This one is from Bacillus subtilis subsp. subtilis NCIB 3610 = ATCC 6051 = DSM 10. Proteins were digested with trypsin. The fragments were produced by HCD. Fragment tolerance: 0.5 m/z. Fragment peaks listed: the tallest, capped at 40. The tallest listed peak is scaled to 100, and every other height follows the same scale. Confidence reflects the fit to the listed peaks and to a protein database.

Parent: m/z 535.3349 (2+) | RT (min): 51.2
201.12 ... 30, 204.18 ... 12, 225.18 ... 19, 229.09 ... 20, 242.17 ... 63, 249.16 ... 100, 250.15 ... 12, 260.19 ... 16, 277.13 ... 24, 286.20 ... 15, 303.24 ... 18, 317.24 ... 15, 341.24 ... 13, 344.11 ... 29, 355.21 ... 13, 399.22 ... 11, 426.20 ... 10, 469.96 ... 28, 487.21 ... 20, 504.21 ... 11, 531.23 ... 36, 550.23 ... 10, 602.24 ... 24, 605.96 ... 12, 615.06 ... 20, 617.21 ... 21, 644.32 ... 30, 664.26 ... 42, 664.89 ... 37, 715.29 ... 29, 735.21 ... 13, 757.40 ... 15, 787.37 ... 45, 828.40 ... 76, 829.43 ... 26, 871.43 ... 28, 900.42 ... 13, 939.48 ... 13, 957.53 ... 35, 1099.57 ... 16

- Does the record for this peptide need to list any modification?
  No modification to report.

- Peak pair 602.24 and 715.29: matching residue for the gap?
  The residue mass of leucine or isoleucine (L/I) is 113.08, which matches the gap of 113.05.

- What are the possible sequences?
  IQLIDGLLGK (prob. 99%)

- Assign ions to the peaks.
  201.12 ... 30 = ?, 204.18 ... 12 = y2, 225.18 ... 19 = b2-NH3, 229.09 ... 20 = ?, 242.17 ... 63 = b2, 249.16 ... 100 = ?, 250.15 ... 12 = ?, 260.19 ... 16 = ?, 277.13 ... 24 = ?, 286.20 ... 15 = ?, 303.24 ... 18 = ?, 317.24 ... 15 = y3, 341.24 ... 13 = ?, 344.11 ... 29 = ?, 355.21 ... 13 = b3, 399.22 ... 11 = ?, 426.20 ... 10 = ?, 469.96 ... 28 = ?, 487.21 ... 20 = y5, 504.21 ... 11 = ?, 531.23 ... 36 = ?, 550.23 ... 10 = ?, 602.24 ... 24 = y6, 605.96 ... 12 = ?, 615.06 ... 20 = ?, 617.21 ... 21 = ?, 644.32 ... 30 = ?, 664.26 ... 42 = ?, 664.89 ... 37 = ?, 715.29 ... 29 = y7, 735.21 ... 13 = ?, 757.40 ... 15 = ?, 787.37 ... 45 = ?, 828.40 ... 76 = y8, 829.43 ... 26 = y8 isotope, 871.43 ... 28 = ?, 900.42 ... 13 = ?, 939.48 ... 13 = y9-NH3, 957.53 ... 35 = ?, 1099.57 ... 16 = ?

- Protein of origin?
  Antilisterial bacteriocin subtilosin biosynthesis protein AlbE (albE, Q8RKH3), residues 247 to 256; the same sequence is also encoded elsewhere (other genes: 2).

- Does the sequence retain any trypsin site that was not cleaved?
  It has none.

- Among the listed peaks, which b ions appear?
  b2 and b3.